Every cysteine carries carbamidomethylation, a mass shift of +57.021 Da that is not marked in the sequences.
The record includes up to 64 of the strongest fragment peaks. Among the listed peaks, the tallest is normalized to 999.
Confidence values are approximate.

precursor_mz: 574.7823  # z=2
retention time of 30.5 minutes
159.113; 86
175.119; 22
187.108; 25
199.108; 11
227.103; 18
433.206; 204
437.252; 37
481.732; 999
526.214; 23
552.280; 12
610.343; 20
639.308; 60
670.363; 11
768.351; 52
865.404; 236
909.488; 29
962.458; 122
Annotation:
* 175.119 = y1
* 437.252 = y3
* 552.280 = y4
* 639.308 = y5
* 768.351 = y6
* 865.404 = y7
* 433.206 = y7(2+)
* 962.458 = y8
* 481.732 = y8(2+)
* 187.108 = b2
* 159.113 = a2
* 199.108 = internal PE-CO
* 227.103 = internal PE
* 526.214 = internal PPESD
Call: SVPPESDVYR
Confidence in the match: 99%
Competing matches: -
Modifications: none
Elemental formula: C50H77N13O18
Monoisotopic mass: 1147.5510 Da
Intensity explained: 97%
Protein match: PDZ and LIM domain protein 3 (PDLIM3, Q53GG5)
Residues: 226-235
Precursor neutral mass: 1147.550 Da

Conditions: The sample material stems from Homo sapiens. How were the ions fragmented? By HCD.